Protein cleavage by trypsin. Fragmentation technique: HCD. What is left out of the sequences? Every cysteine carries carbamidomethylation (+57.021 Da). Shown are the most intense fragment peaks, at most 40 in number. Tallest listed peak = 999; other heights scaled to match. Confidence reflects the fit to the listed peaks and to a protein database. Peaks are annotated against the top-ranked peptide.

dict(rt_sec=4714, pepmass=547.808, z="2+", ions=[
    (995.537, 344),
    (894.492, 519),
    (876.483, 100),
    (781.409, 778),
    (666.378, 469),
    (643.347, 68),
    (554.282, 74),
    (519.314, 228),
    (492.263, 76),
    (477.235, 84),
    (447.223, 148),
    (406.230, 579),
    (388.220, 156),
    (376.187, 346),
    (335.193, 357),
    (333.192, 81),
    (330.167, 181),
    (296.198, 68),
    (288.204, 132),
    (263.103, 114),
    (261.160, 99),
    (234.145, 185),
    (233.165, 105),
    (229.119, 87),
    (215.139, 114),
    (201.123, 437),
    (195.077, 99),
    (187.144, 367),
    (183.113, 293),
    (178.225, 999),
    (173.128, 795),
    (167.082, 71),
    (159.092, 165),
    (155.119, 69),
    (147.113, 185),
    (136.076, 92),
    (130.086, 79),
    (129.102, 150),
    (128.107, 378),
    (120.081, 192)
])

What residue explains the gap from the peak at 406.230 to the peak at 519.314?
Subtraction gives 113.084, which matches the residue mass of leucine or isoleucine (L/I) (113.084).

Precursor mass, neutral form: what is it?
1093.601 Da; that is (m/z − 1.00728) times 2.

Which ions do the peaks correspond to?
imm(F): 120.081
y(1)-H2O: 129.102
y(1)-NH3: 130.086
y(1): 147.113
a(2): 173.128
b(2)-H2O: 183.113
internal-TL-CO: 187.144
b(2): 201.123
internal-TL: 215.139
internal-LD: 229.119
internal-FI-CO: 233.165
y(2): 234.145
internal-FI: 261.160
internal-DF: 263.103
b(3)-H2O: 296.198
internal-TLD: 330.167
y(3): 335.193
internal-LDF: 376.187
y(4)-H2O: 388.220
y(4): 406.230
internal-DFIA: 447.223
internal-TLDF: 477.235
y(5): 519.314
y(6): 666.378
y(7): 781.409
y(8)-H2O: 876.483
y(8): 894.492
y(9): 995.537

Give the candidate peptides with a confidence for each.
VTLDFIATSK (confidence 0.99)

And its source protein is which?
Nucleolar protein (At1g63810, Q0WVM5), residues 290 to 299 (shared; other genes: 4).